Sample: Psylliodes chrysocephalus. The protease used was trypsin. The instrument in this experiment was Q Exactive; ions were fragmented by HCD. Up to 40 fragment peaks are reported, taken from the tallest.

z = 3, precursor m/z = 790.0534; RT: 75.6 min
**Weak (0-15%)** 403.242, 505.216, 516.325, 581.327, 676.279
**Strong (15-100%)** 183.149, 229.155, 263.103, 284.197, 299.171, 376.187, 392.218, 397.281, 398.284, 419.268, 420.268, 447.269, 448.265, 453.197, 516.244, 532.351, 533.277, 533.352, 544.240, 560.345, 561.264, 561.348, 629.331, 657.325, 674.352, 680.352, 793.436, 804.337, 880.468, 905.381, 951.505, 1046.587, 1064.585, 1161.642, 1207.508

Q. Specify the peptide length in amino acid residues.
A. A total of 21 residues.

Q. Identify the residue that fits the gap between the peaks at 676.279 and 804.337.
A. The separation is 128.058, consistent with glutamine (Q) at residue mass 128.059.

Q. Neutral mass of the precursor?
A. Take the m/z, subtract 1.00728, multiply what remains by 3, and you get 2367.138 Da.

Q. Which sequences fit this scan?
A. [Gln->pyro-Glu]-QHQQGNQTSTNPIASIFAWTR (0.99)

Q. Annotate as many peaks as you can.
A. 453.197: b8++; 505.216: b4; 581.327: y10++; 676.279: b6; 680.352: y5; 793.436: y6; 804.337: b7; 880.468: y7; 905.381: b8; 951.505: y8; 1046.587: y9-H2O; 1064.585: y9; 1161.642: y10; 1207.508: b11